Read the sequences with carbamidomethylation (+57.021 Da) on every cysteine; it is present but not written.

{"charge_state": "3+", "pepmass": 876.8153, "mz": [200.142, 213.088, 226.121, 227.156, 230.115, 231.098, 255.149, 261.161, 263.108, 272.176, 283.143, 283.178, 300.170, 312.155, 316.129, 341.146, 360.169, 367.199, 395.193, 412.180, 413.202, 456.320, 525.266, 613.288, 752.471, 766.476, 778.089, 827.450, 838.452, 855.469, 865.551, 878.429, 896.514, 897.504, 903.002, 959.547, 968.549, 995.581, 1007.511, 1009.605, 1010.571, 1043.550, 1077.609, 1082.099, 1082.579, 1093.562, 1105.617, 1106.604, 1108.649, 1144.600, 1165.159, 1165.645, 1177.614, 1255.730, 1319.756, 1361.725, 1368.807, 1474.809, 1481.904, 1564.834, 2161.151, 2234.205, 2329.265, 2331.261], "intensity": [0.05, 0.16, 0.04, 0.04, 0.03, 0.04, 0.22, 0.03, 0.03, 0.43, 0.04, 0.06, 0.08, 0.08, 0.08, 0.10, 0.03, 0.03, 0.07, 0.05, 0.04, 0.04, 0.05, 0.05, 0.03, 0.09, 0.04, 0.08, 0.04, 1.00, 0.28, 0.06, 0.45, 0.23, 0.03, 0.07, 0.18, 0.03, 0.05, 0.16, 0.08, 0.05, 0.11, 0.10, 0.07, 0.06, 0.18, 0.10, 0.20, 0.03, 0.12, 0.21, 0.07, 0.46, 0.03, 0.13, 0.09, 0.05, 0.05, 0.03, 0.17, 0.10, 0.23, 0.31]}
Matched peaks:
- 855.469: y8+
- 968.549: y9+
- 1105.617: y10+
- 1319.756: y12+
- 903.002: y16++
- 959.547: y17++
- 2161.151: y20+
- 2329.265: y22+
- 1165.159: y22++
- 300.170: b2+
- 1077.609: b20++
- 838.452: y8-NH3+
- 272.176: a2+
- 341.146: PAGD internal
- 412.180: PAGDA internal
- 525.266: PAGDAL internal
Peptide call: WLPAGDALLQMITIHLPSPVTAQR (fairly confident, 90%)
Molecular formula: C120H194N32O32S; Error: -0.6 ppm; Taxon: Danio rerio; Residues the ladder does not order: W1-L2, P3-A4, G5-A7, L9-I12, T13-I14, P17-V20, T21-R24

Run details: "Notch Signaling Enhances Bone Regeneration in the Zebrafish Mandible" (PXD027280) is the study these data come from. The sample was taken from Danio rerio. Experimental condition: material: regenerating mandible tissue. Proteolysis: trypsin. Instrument = Q Exactive HF. Charge deconvolution was applied to those fragments whose charge was readable.